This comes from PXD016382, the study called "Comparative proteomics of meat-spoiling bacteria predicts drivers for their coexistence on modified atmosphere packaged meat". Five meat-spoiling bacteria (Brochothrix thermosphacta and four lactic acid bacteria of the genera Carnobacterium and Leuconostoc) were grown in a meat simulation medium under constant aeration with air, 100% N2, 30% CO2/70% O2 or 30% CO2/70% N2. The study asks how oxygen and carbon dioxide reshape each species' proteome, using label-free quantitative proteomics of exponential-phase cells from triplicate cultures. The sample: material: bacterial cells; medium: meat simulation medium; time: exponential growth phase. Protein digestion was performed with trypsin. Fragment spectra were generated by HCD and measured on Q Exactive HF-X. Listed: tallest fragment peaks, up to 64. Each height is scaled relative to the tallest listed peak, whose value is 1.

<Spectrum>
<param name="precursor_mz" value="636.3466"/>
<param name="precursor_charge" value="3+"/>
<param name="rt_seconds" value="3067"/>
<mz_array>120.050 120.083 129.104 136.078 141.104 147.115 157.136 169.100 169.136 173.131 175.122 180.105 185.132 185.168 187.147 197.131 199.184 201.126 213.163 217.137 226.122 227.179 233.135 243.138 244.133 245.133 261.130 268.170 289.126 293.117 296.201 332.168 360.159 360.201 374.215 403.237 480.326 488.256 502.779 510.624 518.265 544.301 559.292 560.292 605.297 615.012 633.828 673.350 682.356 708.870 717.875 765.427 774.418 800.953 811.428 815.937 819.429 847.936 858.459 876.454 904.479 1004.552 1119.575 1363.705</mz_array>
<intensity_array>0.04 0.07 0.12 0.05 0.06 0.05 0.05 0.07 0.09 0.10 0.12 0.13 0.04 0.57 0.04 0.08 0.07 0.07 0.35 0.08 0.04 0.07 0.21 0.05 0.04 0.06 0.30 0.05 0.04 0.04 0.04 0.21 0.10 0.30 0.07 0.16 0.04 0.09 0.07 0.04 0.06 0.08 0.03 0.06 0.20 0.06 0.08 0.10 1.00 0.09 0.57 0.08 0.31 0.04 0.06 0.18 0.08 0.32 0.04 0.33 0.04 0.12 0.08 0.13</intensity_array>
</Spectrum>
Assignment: VLM[+15.9949]IAPFDKGTLSDVER [0.99]
Modifications: oxidation on M3; Theoretical neutral mass: 1905.9870 Da; Precursor mass error: +16.2 ppm; From protein: Ribosome-recycling factor (frr, A0A1D2L3J1); Location: 64-80; Precursor neutral mass: 1906.018 Da; Order taken from the database: T11-L12, V15-E16
Fragment matches: {"y12++": 682.356, "a2": 185.168, "y13++": 717.875, "b2": 213.163, "y8": 876.454, "y15++": 847.936, "y14++": 774.418, "b3": 360.201, "int. LM[+15.9949]": 261.130, "int. LM[+15.9949]-CO": 233.135, "int. M[+15.9949]IA": 332.168, "y5": 605.297, "y15-CH4SO++": 815.937, "y3": 403.237, "y12": 1363.705, "y1": 175.122, "y9": 1004.552, "y12-H2O++": 673.350, "int. PFD": 360.159, "int. LS-CO": 173.131, "int. PFDK": 488.256, "y13-H2O++": 708.870, "y11++": 633.828, "y7": 819.429, "y10": 1119.575, "int. PF-CO": 217.137, "Imm-F": 120.083, "int. LS": 201.126, "y9++": 502.779, "int. AP": 169.100, "int. LM[+15.9949]I": 374.215, "precursor-CH4SO+++": 615.012, "y10++": 560.292, "int. PF": 245.133, "int. AP-CO": 141.104, "y4": 518.265, "int. IA-CO": 157.136, "int. IA": 185.132, "int. DK": 244.133, "b3-CH4SO": 296.201, "y16++": 904.479, "b5-CH4SO": 480.326}